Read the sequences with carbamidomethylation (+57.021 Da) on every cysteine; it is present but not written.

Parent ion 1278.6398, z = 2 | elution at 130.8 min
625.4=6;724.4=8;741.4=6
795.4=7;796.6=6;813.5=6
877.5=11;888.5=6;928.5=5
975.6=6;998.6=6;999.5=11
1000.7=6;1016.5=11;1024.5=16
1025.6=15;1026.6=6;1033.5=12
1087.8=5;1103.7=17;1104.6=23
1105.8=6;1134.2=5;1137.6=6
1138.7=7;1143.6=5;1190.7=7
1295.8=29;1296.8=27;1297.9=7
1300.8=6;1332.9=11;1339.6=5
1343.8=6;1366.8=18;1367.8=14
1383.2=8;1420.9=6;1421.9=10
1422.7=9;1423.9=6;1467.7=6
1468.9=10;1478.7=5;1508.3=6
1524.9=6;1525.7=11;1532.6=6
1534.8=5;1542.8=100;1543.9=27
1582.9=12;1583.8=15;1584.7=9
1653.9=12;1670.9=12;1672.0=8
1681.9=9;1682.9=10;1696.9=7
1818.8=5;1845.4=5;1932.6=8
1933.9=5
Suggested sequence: TAVIVDDM[Oxidation]IDTAGTLTQAVDSLYK
Est. probability: 90%
Not ruled out: n/a
Chemical formula: C110H182N26O41S
Intensity explained: 23%
Backbone bonds with an ion: 9 of 23
From protein: Ribose-phosphate pyrophosphokinase (prs, A0A1Z3N6K3)
Residues: 216-239
Taxon: Bdellovibrio bacteriovorus
Neutral mass: 2555.265 Da
Order not shown by the fragments: T1-I9, G13-T14, T16-Q17, D20-K24
Fragment assignments:
- y5, 625.4
- y6, 724.4
- y7, 795.4
- y9, 1024.5
- y10, 1137.6
- b11, 1190.7
- y12, 1295.8
- y12 M+1, 1296.8
- b13-H2O, 1300.8
- y13, 1366.8
- y13 M+1, 1367.8
- y14, 1467.7
- y15, 1582.9

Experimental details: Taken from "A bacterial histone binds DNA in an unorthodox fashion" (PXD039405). Peptides were produced with trypsin as the protease. How were the ions fragmented? By CID. Fragments were measured at unit resolution, so match them within 0.5 m/z.